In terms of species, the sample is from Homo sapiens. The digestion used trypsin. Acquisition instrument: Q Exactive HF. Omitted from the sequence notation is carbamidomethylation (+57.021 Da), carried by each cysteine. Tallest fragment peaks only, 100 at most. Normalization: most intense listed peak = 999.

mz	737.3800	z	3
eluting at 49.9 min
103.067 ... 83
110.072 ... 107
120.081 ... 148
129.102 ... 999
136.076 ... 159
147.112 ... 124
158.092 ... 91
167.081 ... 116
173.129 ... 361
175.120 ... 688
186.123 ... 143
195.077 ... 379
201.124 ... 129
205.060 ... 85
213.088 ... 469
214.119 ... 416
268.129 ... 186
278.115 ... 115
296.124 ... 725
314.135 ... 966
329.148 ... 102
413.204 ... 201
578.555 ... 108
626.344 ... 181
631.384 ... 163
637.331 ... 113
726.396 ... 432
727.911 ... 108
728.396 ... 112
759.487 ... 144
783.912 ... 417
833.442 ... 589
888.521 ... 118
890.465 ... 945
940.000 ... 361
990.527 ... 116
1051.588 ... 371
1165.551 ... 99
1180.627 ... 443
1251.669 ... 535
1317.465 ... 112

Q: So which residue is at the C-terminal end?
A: Arginine, R.

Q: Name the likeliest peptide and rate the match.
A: (+42.01)-STTVNVDSLAEYEKSQIKR [99%]

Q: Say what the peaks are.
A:
  136.076 immonium Y
  158.092 y1-NH3+
  173.129 int. TV-CO
  175.120 y1+
  186.123 int. VN-CO
  201.124 int. TV
  213.088 b2-H2O+
  214.119 int. VN
  314.135 b3-H2O+
  329.148 int. NVD
  413.204 b4-H2O+
  626.344 y10++
  631.384 y5+
  726.396 y12++
  759.487 y6+
  783.912 y13++
  833.442 y14++
  888.521 y7+
  890.465 y15++
  940.000 y16++
  990.527 y17++
  1051.588 y8+
  1180.627 y9+
  1251.669 y10+

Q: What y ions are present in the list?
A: y1, y5, y6, y7, y8, y9, y10, y12, y13, y14, y15, y16 and y17.

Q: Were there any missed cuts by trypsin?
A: The enzyme failed to cut after K14 and K18, giving a count of 2.

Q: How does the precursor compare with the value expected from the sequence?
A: Calc. m/z 737.3815, error -2.0 ppm.